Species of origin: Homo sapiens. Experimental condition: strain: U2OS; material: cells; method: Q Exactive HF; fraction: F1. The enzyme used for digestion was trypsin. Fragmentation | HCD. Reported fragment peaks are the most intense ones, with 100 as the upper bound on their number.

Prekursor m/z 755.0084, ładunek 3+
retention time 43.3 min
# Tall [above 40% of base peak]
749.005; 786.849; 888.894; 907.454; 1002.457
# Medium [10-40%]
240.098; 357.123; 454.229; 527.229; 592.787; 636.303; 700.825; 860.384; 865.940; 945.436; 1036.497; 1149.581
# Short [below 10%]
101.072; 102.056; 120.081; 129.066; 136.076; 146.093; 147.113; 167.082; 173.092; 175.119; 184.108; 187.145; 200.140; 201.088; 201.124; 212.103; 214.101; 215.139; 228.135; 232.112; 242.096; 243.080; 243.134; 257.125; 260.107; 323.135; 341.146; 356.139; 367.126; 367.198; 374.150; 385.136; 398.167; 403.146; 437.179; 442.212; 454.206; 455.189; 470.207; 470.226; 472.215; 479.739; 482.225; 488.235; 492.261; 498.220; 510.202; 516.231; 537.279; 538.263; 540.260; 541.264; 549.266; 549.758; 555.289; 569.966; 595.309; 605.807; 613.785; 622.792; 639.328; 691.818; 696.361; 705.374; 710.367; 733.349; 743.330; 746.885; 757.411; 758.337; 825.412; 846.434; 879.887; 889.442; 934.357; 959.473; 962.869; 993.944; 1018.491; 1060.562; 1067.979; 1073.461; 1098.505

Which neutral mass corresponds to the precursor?
2262.003 Da, i.e. (m/z − 1.00728) × 3.

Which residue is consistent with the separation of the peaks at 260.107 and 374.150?
The spacing of 114.043 matches asparagine (N), whose residue mass is 114.043.

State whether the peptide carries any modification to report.
The answer is no.

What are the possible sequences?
{"QMNLGFGDESPEPEASGRGER": "confident"}

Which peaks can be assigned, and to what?
101.072 = a1+ | 102.056 = Imm-E | 120.081 = Imm-F | 173.092 = internal EA-CO | 175.119 = y1+ | 200.140 = internal NL-CO | 201.088 = internal EA | 228.135 = internal NL | 232.112 = a2+ | 242.096 = b2-H2O+ | 243.080 = b2-NH3+ | 260.107 = b2+ | 356.139 = b3-H2O+ | 357.123 = b3-NH3+ | 374.150 = b3+ | 470.207 = b4-NH3+ | 479.739 = y9++ | 527.229 = b5-NH3+ | 592.787 = y11++ | 636.303 = y12++ | 691.818 = y13-H2O++ | 700.825 = y13++ | 749.005 = parent-H2O+++ | 758.337 = y14++ | 786.849 = y15++ | 860.384 = y16++ | 879.887 = y17-H2O++ | 888.894 = y17++ | 945.436 = y18++ | 993.944 = y19-NH3++ | 1002.457 = y19++ | 1067.979 = y20++

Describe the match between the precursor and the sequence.
The deviation from the calculated m/z of 755.0063 is +2.8 ppm.

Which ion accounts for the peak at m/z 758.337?
The peak at m/z 758.337 comes from y14++, that is, the last 14 residues (DESPEPEASGRGER), charge 2+.